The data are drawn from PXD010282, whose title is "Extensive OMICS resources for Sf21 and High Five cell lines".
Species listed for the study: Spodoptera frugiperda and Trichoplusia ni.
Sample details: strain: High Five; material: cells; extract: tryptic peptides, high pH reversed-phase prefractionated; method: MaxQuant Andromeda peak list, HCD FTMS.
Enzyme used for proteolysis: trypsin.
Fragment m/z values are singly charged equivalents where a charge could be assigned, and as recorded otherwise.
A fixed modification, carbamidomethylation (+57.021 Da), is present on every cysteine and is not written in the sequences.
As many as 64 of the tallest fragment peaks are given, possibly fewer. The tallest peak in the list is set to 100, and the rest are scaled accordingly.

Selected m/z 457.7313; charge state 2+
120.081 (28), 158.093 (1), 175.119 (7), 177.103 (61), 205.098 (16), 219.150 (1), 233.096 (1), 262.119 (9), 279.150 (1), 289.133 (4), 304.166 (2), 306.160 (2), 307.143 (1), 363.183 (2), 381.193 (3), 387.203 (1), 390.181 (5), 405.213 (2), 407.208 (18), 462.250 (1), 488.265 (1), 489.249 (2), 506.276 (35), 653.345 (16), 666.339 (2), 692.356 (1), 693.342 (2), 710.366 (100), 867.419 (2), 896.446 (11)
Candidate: GFGFVTMR [99%]
PTMs: none
Theoretical neutral mass: 913.4480 Da
Matched intensity: 92%
Bond coverage: 6 of 7
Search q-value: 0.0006
Assigned peaks: y1 +R 175.119 | y2 +M 306.160 | y3 +T 407.208 | y4 +V 506.276 | y5 +F 653.345 | y6 +G 710.366 | b2 +GF 205.098 | b3 +G 262.119 | y1-NH3 158.093 | y2-NH3 289.133 | y3-NH3 390.181 | y4-H2O 488.265 | y4-NH3 489.249 | y6-H2O 692.356 | y6-NH3 693.342 | a2 177.103 | TM internal 233.096 | GFV internal 304.166 | GFVT internal 405.213 | imm(F) 120.081